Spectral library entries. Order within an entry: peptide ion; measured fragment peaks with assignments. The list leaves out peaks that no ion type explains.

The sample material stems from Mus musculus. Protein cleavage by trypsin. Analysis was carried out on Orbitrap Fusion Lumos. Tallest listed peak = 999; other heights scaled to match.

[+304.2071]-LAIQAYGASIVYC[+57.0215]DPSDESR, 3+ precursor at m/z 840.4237
690.31:999 = y(6)
801.52:610 = b(5)
136.08:567 = immonium Y
602.42:404 = b(3)
730.48:395 = b(4)
489.34:390 = b(2)
1128.43:237 = y(9)
1227.50:202 = y(10)
965.36:141 = y(8)
1161.66:137 = b(9)-H2O
391.20:133 = y(3)
101.07:124 = immonium Q
262.15:116 = y(2)
418.30:113 = b(1)
964.58:83 = b(6)
175.12:72 = y(1)
292.13:63 = int AYG
305.22:60 = cleaved tag
673.28:59 = y(6)-NH3
672.30:56 = y(6)-H2O
Conf.: 99%